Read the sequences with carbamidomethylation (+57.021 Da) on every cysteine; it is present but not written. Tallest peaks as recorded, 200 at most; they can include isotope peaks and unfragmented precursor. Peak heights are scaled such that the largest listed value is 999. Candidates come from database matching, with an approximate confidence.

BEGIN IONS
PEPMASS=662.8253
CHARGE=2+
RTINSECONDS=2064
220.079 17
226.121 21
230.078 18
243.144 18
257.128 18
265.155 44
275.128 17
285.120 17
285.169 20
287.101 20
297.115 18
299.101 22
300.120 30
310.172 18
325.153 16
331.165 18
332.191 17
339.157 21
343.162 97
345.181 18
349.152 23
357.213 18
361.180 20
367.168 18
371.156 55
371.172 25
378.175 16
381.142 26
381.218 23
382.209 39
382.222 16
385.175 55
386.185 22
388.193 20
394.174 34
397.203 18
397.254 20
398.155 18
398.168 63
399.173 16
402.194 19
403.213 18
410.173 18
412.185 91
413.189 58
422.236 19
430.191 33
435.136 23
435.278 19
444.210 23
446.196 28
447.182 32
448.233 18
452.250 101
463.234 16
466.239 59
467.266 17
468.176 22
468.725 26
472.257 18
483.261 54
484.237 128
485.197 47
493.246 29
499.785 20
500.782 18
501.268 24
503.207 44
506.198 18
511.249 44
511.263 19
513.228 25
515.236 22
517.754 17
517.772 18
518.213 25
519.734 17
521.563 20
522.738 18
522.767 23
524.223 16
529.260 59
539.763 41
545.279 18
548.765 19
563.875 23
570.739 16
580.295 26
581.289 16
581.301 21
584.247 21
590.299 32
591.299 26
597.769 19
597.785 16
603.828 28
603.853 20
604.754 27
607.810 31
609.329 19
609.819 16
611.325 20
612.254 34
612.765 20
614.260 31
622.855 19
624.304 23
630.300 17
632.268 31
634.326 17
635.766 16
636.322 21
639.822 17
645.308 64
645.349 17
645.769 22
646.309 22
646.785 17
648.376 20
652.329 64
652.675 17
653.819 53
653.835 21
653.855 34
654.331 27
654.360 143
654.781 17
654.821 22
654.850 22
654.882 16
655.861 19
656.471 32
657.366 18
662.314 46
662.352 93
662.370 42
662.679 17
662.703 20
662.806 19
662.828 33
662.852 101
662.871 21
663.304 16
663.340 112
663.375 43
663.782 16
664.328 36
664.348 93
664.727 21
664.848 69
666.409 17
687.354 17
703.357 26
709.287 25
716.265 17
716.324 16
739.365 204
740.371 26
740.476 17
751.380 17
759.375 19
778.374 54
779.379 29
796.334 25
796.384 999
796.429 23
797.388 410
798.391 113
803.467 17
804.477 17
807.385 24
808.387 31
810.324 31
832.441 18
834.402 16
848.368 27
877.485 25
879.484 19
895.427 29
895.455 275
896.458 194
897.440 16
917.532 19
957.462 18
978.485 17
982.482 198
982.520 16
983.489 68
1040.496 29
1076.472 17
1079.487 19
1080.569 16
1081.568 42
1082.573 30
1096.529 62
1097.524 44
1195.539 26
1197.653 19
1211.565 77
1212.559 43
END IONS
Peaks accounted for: y8 = 796.384, y8 isotope = 797.388, y9 = 895.455, y7 = 739.365, y10 = 982.482, y9 isotope = 896.458, y8 2nd isotope = 798.391, y4 = 452.250, b3 = 343.162, b4-H2O = 412.185, y12 = 1211.565, y10 isotope = 983.489, y6 = 652.329, y11 = 1096.529, b5 = 529.260, y8-H2O = 778.374, parent-H2O(2+) = 653.819, b5-H2O = 511.249, y11 isotope = 1097.524, y12 isotope = 1212.559, y11-H2O(2+) = 539.763, b4 = 430.191, parent(2+) = 662.828, y8-H2O isotope = 779.379, y7 isotope = 740.371, a5 = 501.268, y3 = 381.218, y7-H2O(2+) = 361.180, y11(2+) = 548.765, y12-NH3(2+) = 597.769, y11-NH3 = 1079.487, internal-DN = 230.078, y9(2+) = 448.233, y6-H2O = 634.326, b3-H2O = 325.153, y5 = 581.289
Call: LDNSVGSAEASFK
Chance of being right: 99%
Runners-up: none
Mods: none
Calculated mass: 1323.6307 Da
Error: +4.1 ppm
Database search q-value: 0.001
Residues whose order the peaks leave open: S11-K13

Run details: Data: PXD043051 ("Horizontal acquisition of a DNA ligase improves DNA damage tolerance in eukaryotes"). The specimen is from Adineta vaga. Conditions of this sample: material: whole animal soluble protein extract. Proteins were cut into peptides with trypsin. Instrument used: timsTOF Pro.